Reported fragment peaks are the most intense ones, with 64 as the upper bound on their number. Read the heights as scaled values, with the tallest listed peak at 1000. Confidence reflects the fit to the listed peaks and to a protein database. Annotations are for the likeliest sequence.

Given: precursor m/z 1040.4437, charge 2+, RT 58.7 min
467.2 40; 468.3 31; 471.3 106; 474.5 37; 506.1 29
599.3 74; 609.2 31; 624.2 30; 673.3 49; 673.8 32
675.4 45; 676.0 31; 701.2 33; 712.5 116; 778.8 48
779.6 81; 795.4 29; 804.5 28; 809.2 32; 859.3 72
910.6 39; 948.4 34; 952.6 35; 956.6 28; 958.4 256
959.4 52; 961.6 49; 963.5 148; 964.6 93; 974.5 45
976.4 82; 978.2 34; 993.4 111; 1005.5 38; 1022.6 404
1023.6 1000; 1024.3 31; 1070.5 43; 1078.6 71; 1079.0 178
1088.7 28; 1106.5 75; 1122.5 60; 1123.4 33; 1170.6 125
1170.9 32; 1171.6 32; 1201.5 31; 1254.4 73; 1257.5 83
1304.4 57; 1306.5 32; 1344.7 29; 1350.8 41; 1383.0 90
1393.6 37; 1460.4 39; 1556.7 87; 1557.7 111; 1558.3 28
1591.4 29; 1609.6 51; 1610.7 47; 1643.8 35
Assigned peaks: y4 at 471.3, y6 +SD at 673.3, y7 +M at 804.5, y9 +PG at 958.4, y11 +PD at 1170.6, y12 +S at 1257.5, y13 +S at 1344.7, y15 +PD at 1556.7, y15^2 at 778.8, y16 +S at 1643.8, b11 at 1122.5, b16 at 1609.6, b5-H2O at 506.1, b12-H2O at 1201.5, a8 at 795.4, y9 13C at 959.4, b11 13C at 1123.4, b16 13C at 1610.7
Sequence: SVYSSPDSSPDPGMSDPAQR - 90%
Mods: none
Monoisotopic mass: 2078.8851 Da
Precursor mass error: -5.9 ppm
Share of listed intensity explained: 23%
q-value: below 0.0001
Organism: Prymnesium parvum
Order not fixed by the main ion series: S1-S4, P6-D7, P10-D11, P12-G13, S15-D16, P17-R20

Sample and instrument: Sample: Prymnesium parvum. Conditions of this sample: strain: 12B1; material: lyophilized cell pellet; extract: tryptic peptides (urea/SDS lysate). Enzyme: trypsin. Setup: Orbitrap Fusion, CID. Low-resolution MS/MS; allow 0.5 m/z on fragment masses.